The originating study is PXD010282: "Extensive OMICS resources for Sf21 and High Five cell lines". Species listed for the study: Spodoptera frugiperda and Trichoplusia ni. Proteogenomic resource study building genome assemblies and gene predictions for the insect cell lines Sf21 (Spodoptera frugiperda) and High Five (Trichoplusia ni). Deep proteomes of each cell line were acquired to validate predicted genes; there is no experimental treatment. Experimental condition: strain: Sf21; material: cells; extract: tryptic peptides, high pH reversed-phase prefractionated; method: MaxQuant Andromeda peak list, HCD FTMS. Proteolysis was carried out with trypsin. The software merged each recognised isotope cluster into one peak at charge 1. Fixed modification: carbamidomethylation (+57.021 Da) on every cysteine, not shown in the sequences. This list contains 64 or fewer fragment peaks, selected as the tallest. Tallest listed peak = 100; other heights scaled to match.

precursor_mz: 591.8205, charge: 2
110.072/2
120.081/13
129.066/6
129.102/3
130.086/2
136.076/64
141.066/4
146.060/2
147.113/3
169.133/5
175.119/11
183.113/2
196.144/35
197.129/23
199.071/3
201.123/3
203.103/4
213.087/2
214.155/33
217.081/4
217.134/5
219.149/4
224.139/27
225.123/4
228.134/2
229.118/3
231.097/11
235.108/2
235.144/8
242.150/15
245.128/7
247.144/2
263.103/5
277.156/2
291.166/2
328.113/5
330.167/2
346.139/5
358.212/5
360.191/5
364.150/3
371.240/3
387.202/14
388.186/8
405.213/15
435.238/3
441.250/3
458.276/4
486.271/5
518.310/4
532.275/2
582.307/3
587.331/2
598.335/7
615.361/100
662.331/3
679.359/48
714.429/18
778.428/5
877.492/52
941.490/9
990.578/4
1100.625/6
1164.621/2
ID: QLYVPFLM(+15.99)R, probability 0.99
Modified residues: oxidation on M8
Theoretical neutral mass: 1181.6267 Da
Intensity explained: 77%
Cleavages seen: 6 of 8
Neutral mass: 1181.626 Da
Labelled peaks: 175.119 (y(1)), 435.238 (y(3)), 582.307 (y(4)), 679.359 (y(5)), 778.428 (y(6)), 941.490 (y(7)), 242.150 (b(2)), 405.213 (b(3)), 371.240 (y(3)-CH4SO), 518.310 (y(4)-CH4SO), 615.361 (y(5)-CH4SO), 662.331 (y(5)-NH3), 714.429 (y(6)-CH4SO), 877.492 (y(7)-CH4SO), 990.578 (y(8)-CH4SO), 224.139 (b(2)-H2O), 225.123 (b(2)-NH3), 387.202 (b(3)-H2O), 388.186 (b(3)-NH3), 486.271 (b(4)-H2O), 214.155 (a(2)), 169.133 (VP-CO internal), 197.129 (VP internal), 217.134 (PF-CO internal), 245.128 (PF internal), 277.156 (LY internal), 358.212 (PFL internal), 360.191 (YVP internal), 120.081 (imm F), 136.076 (imm Y)